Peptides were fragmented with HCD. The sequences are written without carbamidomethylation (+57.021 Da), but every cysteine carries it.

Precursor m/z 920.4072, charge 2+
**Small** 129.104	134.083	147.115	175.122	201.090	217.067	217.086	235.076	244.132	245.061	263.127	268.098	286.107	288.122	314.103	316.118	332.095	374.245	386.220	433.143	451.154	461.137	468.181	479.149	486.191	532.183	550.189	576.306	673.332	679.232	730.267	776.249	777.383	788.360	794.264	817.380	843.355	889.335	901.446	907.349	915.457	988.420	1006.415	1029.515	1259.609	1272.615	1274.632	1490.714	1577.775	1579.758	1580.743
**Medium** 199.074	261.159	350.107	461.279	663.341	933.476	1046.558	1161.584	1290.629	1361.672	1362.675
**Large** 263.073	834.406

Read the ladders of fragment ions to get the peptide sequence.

In neutral form, the 2+ precursor at m/z 920.4072 has a mass of 1838.800 Da.

Starting from water plus a proton (19.018), the y series reads from the C-terminus:
y1 147.115: +128.097 = K
y2 261.159: +114.044 = N
y3 374.245: +113.086 = L/I
y4 461.279: +87.034 = S
y5 576.306: +115.027 = D
y6 663.341: +87.035 = S
y7 777.383: +114.042 = N
y8 834.406: +57.023 = G
y9 933.476: +99.070 = V
y10 1046.558: +113.082 = L/I
y11 1161.584: +115.026 = D
y12 1290.629: +129.045 = E
y13 1361.672: +71.043 = A
y14 1490.714: +129.042 = E
Step from the final y ion to the whole peptide (MH+): 349.09 = a gap, not read here

b series, N-terminal residue first, counted from a proton (1.007):
b2 263.073: +262.066 = possibly D + M(+15.99), or M + M
b3 350.107: +87.034 = S
b4 479.149: +129.042 = E
b5 550.189: +71.040 = A
b6 679.232: +129.043 = E
b7 794.264: +115.032 = D
b8 907.349: +113.085 = L/I
b9 1006.415: +99.066 = V

What the steps support is <gap 262.066>SEAEDLVGNSDSLNK; they leave the rest open. Any L could be I.

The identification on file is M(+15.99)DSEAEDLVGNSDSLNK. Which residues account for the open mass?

262.066 = M(+15.99)D (calculated 262.062)
Its calculated mass is 1838.784 Da, and the precursor gives 1838.800.

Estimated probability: 99%
Marked peaks:
y1-H2O	129.10
y1	147.12
b2-CH4SO	199.07
internal-EA	201.09
internal-SE	217.09
a2	235.08
y2-NH3	244.13
b2-H2O	245.06
y2	261.16
b2	263.07
b3-CH4SO	286.11
internal-SEA	288.12
internal-AED	316.12
b3-H2O	332.10
b3	350.11
y3	374.25
a4	451.15
b4-H2O	461.14
y4	461.28
b4	479.15
b5-CH4SO	486.19
b5-H2O	532.18
b5	550.19
y5	576.31
y6	663.34
b6	679.23
b7-CH4SO	730.27
b7-H2O	776.25
y7	777.38
b7	794.26
y8-NH3	817.38
y8	834.41
b8-H2O	889.34
b8	907.35
y9-H2O	915.46
y9	933.48
b9	1006.42
y10	1046.56
y11	1161.58
y12-H2O	1272.62
y12	1290.63
y13	1361.67
y13 M+1	1362.68
y14	1490.71